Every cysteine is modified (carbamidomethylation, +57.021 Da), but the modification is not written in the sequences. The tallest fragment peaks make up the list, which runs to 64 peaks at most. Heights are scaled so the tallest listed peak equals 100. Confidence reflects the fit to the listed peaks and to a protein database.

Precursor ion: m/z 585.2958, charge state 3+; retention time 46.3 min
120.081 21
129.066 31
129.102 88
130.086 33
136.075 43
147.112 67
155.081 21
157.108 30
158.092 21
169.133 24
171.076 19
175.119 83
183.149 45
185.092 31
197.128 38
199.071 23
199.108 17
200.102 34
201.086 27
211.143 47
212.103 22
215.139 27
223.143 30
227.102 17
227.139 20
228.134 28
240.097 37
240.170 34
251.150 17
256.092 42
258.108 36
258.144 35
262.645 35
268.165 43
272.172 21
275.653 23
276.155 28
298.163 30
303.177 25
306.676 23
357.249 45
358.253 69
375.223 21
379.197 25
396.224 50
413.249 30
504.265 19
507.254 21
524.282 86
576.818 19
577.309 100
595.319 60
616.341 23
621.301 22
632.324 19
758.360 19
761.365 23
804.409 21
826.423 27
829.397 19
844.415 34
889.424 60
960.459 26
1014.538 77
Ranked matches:
1. (+26.02)-QLQQAQAAGAEQEVEK, very likely
Calculated mass: 1752.8642 Da | Backbone bonds with an ion: 13 of 15 | From protein: Flap endonuclease 1 (FEN1, P39748) | Organism: Homo sapiens | Precursor neutral mass: 1752.866 Da | Order taken from the database: Q6-A7, G9-A10
Interpreted peaks:
- 147.112: y1+
- 276.155: y2+
- 375.223: y3+
- 504.265: y4+
- 632.324: y5+
- 761.365: y6+
- 889.424: y8+
- 960.459: y9+
- 155.081: b1+
- 268.165: b2+
- 396.224: b3+
- 524.282: b4+
- 595.319: b5+
- 129.102: y1-H2O+
- 130.086: y1-NH3+
- 258.144: y2-H2O+
- 379.197: b3-NH3+
- 507.254: b4-NH3+
- 577.309: b5-H2O+
- 240.170: a2+
- 200.102: internal-AAG
- 240.097: internal-GAE-H2O
- 258.108: internal-GAE

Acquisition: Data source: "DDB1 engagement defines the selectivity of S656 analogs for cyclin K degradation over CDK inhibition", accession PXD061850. The sample under study is from Homo sapiens. The sample: strain: OCI-AML5; material: cells. Cleavage enzyme: trypsin. Spectra were acquired by HCD fragmentation; the instrument was Q Exactive HF.